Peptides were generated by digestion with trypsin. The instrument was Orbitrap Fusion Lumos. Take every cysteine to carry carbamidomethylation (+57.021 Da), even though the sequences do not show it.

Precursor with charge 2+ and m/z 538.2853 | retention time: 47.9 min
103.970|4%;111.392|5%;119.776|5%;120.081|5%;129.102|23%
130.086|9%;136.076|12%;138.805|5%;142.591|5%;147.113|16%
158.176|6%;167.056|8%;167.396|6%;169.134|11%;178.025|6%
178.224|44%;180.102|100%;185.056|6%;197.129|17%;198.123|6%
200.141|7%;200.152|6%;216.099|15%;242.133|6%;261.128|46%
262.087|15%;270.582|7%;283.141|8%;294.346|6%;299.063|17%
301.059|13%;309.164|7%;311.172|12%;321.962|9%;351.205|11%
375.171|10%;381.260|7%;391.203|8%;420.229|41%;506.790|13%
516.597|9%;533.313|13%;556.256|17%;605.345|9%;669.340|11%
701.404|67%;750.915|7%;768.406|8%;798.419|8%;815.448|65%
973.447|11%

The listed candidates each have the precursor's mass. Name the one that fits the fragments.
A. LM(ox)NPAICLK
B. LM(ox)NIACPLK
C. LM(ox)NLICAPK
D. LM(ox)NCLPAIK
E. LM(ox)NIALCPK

Best fit: A
b and y ions matched in the spectrum: 8 for A, 6 for B, 6 for C, 6 for D and 6 for E.

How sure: 0.99
Matched peaks: 129.102 is y1-H2O, 130.086 is y1-NH3, 147.113 is y1, 197.129 is b2-CH4SO, 261.128 is b2, 283.141 is int(NPA), 311.172 is b3-CH4SO, 351.205 is y6^2, 375.171 is b3, 420.229 is y3, 533.313 is y4, 701.404 is y6, 798.419 is y7-NH3, 815.448 is y7